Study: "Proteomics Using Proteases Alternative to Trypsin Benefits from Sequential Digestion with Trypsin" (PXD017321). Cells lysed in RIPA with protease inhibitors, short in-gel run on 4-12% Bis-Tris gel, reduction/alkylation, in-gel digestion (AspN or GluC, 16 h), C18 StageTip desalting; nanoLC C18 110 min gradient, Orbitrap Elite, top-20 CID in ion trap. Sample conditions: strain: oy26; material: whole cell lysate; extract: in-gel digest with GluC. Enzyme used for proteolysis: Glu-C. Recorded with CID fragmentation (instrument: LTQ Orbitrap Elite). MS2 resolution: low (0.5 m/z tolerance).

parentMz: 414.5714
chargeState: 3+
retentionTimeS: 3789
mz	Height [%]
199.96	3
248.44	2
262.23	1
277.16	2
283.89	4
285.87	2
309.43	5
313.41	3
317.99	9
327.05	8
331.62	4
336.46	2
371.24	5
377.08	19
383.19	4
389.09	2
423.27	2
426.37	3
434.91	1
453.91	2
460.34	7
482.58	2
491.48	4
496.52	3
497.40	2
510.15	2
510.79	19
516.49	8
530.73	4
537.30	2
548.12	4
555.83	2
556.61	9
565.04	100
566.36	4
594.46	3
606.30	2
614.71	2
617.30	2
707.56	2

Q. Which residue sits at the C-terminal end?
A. Glutamate, written E.

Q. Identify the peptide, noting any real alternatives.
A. IPRWTQAKLE
Confidence: near certain, 99%
Alternatives: none

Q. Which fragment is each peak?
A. 377.08 y9^3, 460.34 y4, 491.48 b8^2, 516.49 y8^2, 556.61 y9-17^2, 565.04 y9^2

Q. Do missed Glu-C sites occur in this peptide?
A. Zero.

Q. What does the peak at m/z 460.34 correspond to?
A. Peak at m/z 460.34, assigned y4: the last 4 residues (AKLE), charge 1+.

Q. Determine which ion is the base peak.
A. The peak at m/z 565.04 belongs to y9^2, i.e. the last 9 residues (PRWTQAKLE), charge 2+.